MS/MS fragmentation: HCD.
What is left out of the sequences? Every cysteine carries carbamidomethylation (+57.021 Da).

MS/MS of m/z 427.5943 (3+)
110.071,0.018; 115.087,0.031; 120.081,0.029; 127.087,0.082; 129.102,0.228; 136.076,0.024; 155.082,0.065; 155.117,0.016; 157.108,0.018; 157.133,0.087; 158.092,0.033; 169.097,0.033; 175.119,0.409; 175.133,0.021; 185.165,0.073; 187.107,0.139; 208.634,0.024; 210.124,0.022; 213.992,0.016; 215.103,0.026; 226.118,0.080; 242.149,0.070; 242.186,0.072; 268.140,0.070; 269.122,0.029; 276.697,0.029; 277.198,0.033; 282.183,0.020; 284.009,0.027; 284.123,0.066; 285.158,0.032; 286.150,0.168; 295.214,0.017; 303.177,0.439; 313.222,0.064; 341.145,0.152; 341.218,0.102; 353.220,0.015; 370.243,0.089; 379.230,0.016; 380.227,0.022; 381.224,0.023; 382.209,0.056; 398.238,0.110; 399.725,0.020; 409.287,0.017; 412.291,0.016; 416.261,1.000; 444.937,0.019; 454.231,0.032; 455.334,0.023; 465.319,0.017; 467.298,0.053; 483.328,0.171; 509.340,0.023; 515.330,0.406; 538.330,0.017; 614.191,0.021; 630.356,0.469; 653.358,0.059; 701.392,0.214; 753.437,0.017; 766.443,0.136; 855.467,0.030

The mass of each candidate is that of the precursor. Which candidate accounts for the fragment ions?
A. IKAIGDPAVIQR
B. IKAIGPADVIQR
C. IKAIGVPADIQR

Answer: B
Matched b and y ion counts: 11 for A, 13 for B and 9 for C.

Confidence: 0.98
Interpreted peaks: 416.261 is y3, 630.356 is y5, 303.177 is y2, 175.119 is y1, 515.330 is y4, 701.392 is y6, 483.328 is b5, 286.150 is y2-NH3, 341.145 is int(GPAD), 187.107 is int(DV-CO), 766.443 is b8, 341.218 is int(VIQ), 370.243 is int(KAIG), 127.087 is int(GP-CO), 226.118 is int(GPA), 242.186 is b2, 242.149 is int(IQ), 284.123 is int(PAD), 155.082 is int(GP), 313.222 is b3, 169.097 is int(PA), 158.092 is y1-NH3, 855.467 is y8, 215.103 is int(DV), 208.634 is y3 2+, 455.334 is a5, 282.183 is b6-NH3 2+, 399.725 is y7 2+, 157.108 is y1-H2O, 295.214 is b3-H2O, 465.319 is b5-H2O